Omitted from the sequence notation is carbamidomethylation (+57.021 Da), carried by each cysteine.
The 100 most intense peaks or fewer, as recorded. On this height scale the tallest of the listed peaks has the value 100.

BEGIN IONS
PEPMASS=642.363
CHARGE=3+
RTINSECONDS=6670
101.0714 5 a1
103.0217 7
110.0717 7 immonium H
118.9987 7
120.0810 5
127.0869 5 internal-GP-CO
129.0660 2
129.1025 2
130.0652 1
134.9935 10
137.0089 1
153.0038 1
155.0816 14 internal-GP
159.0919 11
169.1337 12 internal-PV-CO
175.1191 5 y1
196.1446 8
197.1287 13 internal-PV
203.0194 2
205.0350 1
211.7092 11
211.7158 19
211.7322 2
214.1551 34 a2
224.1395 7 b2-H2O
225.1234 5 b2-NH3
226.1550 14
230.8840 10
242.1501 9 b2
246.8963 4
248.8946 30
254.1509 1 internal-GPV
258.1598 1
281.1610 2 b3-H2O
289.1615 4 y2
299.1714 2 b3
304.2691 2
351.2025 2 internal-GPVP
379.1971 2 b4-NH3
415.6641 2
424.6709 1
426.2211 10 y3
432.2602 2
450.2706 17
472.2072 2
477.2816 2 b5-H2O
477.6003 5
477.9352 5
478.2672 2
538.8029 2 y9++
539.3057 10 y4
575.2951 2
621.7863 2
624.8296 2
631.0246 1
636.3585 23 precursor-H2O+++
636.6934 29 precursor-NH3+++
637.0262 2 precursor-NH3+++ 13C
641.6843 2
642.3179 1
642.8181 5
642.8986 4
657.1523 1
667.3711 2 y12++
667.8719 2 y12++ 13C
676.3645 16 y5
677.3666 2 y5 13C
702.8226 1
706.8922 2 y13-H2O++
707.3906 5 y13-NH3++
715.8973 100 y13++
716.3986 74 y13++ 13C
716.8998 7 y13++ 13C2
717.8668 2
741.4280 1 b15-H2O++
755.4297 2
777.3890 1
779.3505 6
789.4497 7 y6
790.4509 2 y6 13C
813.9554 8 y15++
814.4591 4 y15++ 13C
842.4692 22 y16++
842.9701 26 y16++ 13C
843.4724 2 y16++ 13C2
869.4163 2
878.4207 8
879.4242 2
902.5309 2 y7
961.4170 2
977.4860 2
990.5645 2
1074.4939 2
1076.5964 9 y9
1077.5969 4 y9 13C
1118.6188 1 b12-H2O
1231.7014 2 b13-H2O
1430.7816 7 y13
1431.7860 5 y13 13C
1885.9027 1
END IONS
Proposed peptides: {"QIGPVPGSLSSLLHLHNR": "99%"}
Elemental formula: C85H141N27O24 | Theoretical neutral mass: 1924.0643 Da | Matched intensity: 68% | Bond coverage: 12 of 17 | Protein: Cyclic AMP-responsive element-binding protein 5 (CREB5, Q02930) | Protein positions: 153-170 | Observed mass: 1924.067 Da

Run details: Taxon: Homo sapiens. Conditions of this sample: strain: U2OS; material: cells; extract: SUMO-modified peptides enriched; method: Q Exactive HF, unfractionated; fraction: unfractionated. The proteins were cleaved with trypsin. Which fragmentation method? HCD.